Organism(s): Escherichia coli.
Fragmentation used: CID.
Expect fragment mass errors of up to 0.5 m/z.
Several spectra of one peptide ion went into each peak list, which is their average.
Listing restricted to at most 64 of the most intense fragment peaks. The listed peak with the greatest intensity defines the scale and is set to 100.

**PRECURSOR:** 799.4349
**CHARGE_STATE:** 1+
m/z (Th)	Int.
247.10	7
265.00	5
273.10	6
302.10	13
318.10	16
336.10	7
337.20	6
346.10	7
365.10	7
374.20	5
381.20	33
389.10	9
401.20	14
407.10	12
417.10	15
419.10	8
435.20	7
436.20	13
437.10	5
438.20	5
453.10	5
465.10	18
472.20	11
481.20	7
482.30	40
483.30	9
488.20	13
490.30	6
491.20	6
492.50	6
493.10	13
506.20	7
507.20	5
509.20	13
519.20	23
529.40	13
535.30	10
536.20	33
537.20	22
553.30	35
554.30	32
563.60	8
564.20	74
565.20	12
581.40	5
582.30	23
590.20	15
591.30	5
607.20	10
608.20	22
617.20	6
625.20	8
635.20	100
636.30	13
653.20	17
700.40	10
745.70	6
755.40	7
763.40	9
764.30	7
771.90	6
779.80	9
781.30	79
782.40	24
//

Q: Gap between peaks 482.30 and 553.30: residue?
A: Gap 71.00: alanine (A), residue mass 71.04.

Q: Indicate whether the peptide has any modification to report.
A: No, nothing to report.

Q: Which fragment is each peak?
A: b6-H2O (635.20), precursor-H2O (781.30), b5-H2O (564.20), y4 (482.30), y5 (553.30), y5-NH3 (536.20), y3 (381.20), b5 (582.30), b3 (318.10), b4-H2O (401.20), b6-H2O isotope (636.30), b5-H2O isotope (565.20), y5-H2O (535.30), y6 (700.40), y4 isotope (483.30)

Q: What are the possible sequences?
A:
- VFATYAK - firm

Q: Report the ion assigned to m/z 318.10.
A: Peak m/z 318.10 -> b3: the first 3 residues (VFA), charge 1+.